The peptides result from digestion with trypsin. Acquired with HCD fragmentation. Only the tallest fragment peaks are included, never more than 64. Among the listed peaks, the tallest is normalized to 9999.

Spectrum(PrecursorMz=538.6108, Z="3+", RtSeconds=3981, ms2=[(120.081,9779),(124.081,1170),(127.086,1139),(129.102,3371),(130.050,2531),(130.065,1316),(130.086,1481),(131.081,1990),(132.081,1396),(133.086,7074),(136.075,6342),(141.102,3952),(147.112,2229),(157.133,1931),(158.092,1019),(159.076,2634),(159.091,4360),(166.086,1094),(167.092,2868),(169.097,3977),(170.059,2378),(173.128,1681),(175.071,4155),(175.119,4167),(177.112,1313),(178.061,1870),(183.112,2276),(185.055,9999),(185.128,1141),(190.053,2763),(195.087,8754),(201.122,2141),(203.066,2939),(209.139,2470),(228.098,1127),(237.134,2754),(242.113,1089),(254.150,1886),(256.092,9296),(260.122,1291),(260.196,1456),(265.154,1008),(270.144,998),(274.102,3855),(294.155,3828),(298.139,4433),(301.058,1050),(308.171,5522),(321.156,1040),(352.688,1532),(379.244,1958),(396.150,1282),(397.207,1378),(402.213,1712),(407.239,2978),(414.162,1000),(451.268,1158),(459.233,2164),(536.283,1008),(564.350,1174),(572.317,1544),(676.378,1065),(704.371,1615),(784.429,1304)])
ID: DSAISATPAEVLGHVF - 90%
Chemical formula: C72H112N18O24
Mass error: +0.5 ppm
Bonds covered: 7 of 15
Observed mass: 1612.811 Da
Residues whose order the peaks leave open: D1-S2, I4-V11
Peak labels:
185.055 b2-H2O
120.081 F immonium
256.092 b3-H2O
308.171 int(LGH)
298.139 int(PAE)
175.071 a2
274.102 b3
294.155 int(GHV)
407.239 int(VLGH)
203.066 b2
459.233 y4
402.213 y3
572.317 y5
397.207 int(PAEV)
260.122 int(SAT)
166.086 y1
242.113 int(SAT-H2O)
265.154 y2
270.144 int(ATP)